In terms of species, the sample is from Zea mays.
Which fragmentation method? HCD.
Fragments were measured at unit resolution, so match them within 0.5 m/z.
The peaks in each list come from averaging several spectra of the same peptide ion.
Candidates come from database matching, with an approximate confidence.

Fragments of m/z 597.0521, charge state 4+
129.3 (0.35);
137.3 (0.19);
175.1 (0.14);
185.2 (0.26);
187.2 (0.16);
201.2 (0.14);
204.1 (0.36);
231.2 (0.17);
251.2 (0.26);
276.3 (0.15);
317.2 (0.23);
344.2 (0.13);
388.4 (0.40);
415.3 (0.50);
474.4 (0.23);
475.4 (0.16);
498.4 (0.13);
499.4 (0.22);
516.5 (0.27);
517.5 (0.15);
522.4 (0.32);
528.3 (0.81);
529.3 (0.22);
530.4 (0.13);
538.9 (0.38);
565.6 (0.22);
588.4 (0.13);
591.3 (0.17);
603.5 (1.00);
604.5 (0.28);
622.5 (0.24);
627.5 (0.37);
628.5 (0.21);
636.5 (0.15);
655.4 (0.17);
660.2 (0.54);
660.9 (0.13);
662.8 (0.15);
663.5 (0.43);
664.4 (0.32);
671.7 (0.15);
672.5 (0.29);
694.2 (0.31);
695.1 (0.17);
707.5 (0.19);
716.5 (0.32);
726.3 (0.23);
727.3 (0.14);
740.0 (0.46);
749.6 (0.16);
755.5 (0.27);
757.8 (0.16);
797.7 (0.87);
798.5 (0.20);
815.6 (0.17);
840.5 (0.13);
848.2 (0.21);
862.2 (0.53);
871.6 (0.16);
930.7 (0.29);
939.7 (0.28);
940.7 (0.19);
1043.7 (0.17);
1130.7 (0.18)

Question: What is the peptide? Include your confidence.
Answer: REEIVQLAHELC[Carbamidomethyl]DEFQALGK
Match confidence: 99%

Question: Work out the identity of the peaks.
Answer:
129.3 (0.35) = a1+ or y1-H2O+;
137.3 (0.19) = none;
175.1 (0.14) = none;
185.2 (0.26) = none;
187.2 (0.16) = y2-NH3+;
201.2 (0.14) = none;
204.1 (0.36) = y2+;
231.2 (0.17) = none;
251.2 (0.26) = none;
276.3 (0.15) = none;
317.2 (0.23) = y3+;
344.2 (0.13) = none;
388.4 (0.40) = y4+;
415.3 (0.50) = b3+;
474.4 (0.23) = none;
475.4 (0.16) = none;
498.4 (0.13) = y5-H2O+;
499.4 (0.22) = y5-NH3+;
516.5 (0.27) = y5+;
517.5 (0.15) = none;
522.4 (0.32) = none;
528.3 (0.81) = b4+;
529.3 (0.22) = b4+ isotope;
530.4 (0.13) = none;
538.9 (0.38) = b9++;
565.6 (0.22) = none;
588.4 (0.13) = none;
591.3 (0.17) = none;
603.5 (1.00) = b10++;
604.5 (0.28) = none;
622.5 (0.24) = none;
627.5 (0.37) = b5+;
628.5 (0.21) = none;
636.5 (0.15) = none;
655.4 (0.17) = y11++;
660.2 (0.54) = b11++;
660.9 (0.13) = none;
662.8 (0.15) = none;
663.5 (0.43) = y6+;
664.4 (0.32) = none;
671.7 (0.15) = none;
672.5 (0.29) = none;
694.2 (0.31) = none;
695.1 (0.17) = none;
707.5 (0.19) = none;
716.5 (0.32) = none;
726.3 (0.23) = none;
727.3 (0.14) = none;
740.0 (0.46) = b12++;
749.6 (0.16) = none;
755.5 (0.27) = b6+;
757.8 (0.16) = none;
797.7 (0.87) = b13++;
798.5 (0.20) = none;
815.6 (0.17) = none;
840.5 (0.13) = none;
848.2 (0.21) = none;
862.2 (0.53) = b14++;
871.6 (0.16) = none;
930.7 (0.29) = none;
939.7 (0.28) = b8+;
940.7 (0.19) = b8+ isotope;
1043.7 (0.17) = none;
1130.7 (0.18) = none

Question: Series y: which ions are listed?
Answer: y2, y3, y4, y5, y6 and y11.

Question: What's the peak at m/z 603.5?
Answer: The peak at m/z 603.5 is the ion b10++, which here means the first 10 residues (REEIVQLAHE), charge 2+.